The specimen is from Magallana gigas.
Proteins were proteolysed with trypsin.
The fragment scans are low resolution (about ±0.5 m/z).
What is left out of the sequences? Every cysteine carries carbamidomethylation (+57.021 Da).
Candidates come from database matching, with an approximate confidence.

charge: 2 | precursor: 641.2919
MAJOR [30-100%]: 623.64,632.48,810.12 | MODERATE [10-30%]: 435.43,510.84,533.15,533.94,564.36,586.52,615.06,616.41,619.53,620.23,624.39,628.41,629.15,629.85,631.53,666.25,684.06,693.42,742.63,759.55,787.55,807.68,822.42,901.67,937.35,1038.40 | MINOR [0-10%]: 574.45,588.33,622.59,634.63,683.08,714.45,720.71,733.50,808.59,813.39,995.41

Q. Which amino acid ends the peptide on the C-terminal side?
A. R (arginine).

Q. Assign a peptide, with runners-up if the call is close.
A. WGTDEEEFIR
Reliability: confident, 99%

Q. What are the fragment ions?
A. 435.43 y3, 564.36 y4, 632.48 precursor-H2O++, 693.42 y5, 822.42 y6, 937.35 y7, 1038.40 y8

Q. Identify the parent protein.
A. Annexin (A0A8W8IQE1), residues 477 to 486 (other genes whose proteins hold it: 4).

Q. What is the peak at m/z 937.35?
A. What appears at m/z 937.35 is y7, namely the last 7 residues (DEEEFIR), charge 1+.

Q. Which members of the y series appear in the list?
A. y3, y4, y5, y6, y7 and y8.